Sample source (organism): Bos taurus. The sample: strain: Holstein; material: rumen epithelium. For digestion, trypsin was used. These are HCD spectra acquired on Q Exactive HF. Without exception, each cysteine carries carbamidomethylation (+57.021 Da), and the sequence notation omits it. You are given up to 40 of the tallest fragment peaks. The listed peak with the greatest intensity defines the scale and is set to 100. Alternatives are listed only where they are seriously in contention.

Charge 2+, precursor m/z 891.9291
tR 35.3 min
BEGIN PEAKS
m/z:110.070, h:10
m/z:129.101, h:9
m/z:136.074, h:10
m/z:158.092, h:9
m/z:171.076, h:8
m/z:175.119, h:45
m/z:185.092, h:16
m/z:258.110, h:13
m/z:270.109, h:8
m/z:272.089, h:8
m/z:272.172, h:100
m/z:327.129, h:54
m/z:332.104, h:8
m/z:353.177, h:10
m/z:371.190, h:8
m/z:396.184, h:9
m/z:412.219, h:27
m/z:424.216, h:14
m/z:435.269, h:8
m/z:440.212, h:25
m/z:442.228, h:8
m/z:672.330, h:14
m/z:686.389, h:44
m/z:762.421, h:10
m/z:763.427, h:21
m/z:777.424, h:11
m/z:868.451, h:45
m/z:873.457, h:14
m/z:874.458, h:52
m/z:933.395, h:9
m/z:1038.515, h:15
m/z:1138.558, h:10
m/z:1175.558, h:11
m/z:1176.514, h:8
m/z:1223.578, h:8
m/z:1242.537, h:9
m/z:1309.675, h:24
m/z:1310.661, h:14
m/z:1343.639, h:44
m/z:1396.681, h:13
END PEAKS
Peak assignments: y1-H2O = 129.101, a2 = 185.092, b3 = 270.109, b4 = 327.129, a5 = 412.219, b5 = 440.212, y13²⁺ = 672.330, y6 = 686.389, y11 = 1175.558, b13-H2O = 1176.514, y13 = 1343.639
Proposed peptide: DPGGIPAGSTDEPPMLTK
ID confidence: 85%
Other candidates: another sequence or form, 15%
Mods: none | Backbone bonds with an ion: 5 of 17 | Observed mass: 1781.844 Da | Order not shown by the fragments: D1-G3, P6-A7, G8-E12, P13-K18